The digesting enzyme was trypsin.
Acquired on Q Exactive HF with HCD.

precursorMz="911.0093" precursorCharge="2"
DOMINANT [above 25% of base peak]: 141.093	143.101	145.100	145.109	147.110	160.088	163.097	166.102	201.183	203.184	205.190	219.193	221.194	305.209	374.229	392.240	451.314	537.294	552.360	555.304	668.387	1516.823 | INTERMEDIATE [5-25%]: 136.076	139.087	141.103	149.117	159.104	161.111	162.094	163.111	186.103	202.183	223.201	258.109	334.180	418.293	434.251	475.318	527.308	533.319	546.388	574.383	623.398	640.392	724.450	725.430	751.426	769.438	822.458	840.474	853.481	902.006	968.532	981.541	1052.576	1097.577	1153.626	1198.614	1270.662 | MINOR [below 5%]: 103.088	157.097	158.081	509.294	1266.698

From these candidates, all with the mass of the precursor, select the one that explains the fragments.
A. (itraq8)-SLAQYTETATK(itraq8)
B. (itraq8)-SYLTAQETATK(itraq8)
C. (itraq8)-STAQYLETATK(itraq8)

It is B, (itraq8)-SYLTAQETATK(itraq8).

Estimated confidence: almost certain
Assignments: 136.076: immonium Y | 305.209: tag ion | 392.240: b1 | 451.314: y1 | 527.308: a2 | 537.294: b2-H2O | 552.360: y2 | 555.304: b2 | 623.398: y3 | 640.392: a3 | 668.387: b3 | 724.450: y4 | 751.426: b4-H2O | 769.438: b4 | 822.458: b5-H2O | 840.474: b5 | 853.481: y5 | 902.006: prec-H2O(2+) | 968.532: b6 | 981.541: y6 | 1052.576: y7 | 1097.577: b7 | 1153.626: y8 | 1198.614: b8 | 1266.698: y9